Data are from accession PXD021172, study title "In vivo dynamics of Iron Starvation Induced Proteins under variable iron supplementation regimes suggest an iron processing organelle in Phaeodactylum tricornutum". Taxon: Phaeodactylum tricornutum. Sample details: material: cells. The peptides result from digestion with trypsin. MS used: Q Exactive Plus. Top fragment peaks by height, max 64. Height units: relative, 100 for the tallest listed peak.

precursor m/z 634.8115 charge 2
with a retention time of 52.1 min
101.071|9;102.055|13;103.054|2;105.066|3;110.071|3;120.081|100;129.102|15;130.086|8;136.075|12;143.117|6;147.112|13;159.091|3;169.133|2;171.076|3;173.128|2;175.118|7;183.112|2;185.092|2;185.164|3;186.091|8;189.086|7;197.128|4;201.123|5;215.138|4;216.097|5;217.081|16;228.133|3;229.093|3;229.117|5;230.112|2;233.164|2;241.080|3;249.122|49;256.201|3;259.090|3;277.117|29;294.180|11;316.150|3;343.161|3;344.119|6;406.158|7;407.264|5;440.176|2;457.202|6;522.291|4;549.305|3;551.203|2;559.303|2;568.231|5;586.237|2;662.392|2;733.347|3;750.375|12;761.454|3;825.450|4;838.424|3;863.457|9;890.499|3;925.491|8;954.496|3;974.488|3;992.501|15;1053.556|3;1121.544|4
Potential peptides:
- FEELNNDLFK	0.99
Formula: C58H85N13O19
Calculated mass: 1267.6085 Da
Intensity explained: 68%
Cleavages seen: 8 of 9
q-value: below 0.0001
Organism: Phaeodactylum tricornutum
Residues the ladder does not order: none
Ion assignments: 102.055 = Imm-E | 120.081 = Imm-F | 129.102 = y1-H2O | 130.086 = y1-NH3 | 147.112 = y1 | 201.123 = DL-CO internal | 228.133 = LN internal | 229.093 = NN internal | 229.117 = DL internal | 241.080 = EE-H2O internal | 249.122 = a2 | 259.090 = EE internal | 277.117 = b2 | 294.180 = y2 | 343.161 = NDL internal | 344.119 = NND internal | 406.158 = b3 | 407.264 = y3 | 457.202 = LNND internal | 522.291 = y4 | 733.347 = y6-NH3 | 750.375 = y6 | 863.457 = y7 | 974.488 = y8-H2O | 992.501 = y8 | 1121.544 = y9